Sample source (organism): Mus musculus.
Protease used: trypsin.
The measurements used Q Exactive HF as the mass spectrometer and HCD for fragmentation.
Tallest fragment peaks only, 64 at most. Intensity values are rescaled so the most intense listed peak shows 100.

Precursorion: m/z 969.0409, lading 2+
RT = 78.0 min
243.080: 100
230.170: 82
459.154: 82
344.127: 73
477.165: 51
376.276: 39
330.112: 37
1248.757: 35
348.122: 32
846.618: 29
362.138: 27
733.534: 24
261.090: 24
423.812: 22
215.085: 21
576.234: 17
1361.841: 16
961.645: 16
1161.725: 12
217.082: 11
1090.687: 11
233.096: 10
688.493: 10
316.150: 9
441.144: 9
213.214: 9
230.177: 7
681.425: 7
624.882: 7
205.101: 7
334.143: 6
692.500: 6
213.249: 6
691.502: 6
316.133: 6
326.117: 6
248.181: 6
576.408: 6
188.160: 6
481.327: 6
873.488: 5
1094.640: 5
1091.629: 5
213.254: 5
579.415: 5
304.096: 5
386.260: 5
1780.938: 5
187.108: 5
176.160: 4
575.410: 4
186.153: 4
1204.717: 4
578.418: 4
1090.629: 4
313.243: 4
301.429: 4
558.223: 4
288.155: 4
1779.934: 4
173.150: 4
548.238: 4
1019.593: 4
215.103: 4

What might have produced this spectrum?
(ac)-SMTDVLSAEDIK(tmt)K(tmt)
Certainty: high

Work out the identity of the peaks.
243.080 [b2-H2O+] | 230.170 [intact tag] | 459.154 [b4-H2O+] | 344.127 [b3-H2O+] | 477.165 [b4+] | 376.276 [y1+] | 330.112 [internal MTD-H2O] | 1248.757 [y7+] | 348.122 [internal MTD] | 846.618 [y3+] | 362.138 [b3+] | 733.534 [y2+] | 261.090 [b2+] | 576.234 [b5+] | 1361.841 [y8+] | 961.645 [y4+] | 1161.725 [y6+] | 217.082 [internal TD] | 1090.687 [y5+] | 233.096 [a2+] | 316.150 [internal TDV] | 681.425 [y8++] | 624.882 [y7++] | 334.143 [a3+] | 187.108 [internal DV-CO] | 558.223 [b5-H2O+] | 548.238 [a5+] | 215.103 [internal DV]

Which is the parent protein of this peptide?
Parvalbumin alpha (Pvalb, P32848), residues 2 to 14.

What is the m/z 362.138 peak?
m/z 362.138 corresponds to b3+, i.e. the first 3 residues (SMT), charge 1+.

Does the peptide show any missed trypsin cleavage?
1 missed, following K12.

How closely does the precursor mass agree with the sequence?
Against the calculated m/z of 969.0369, the error is +4.1 ppm.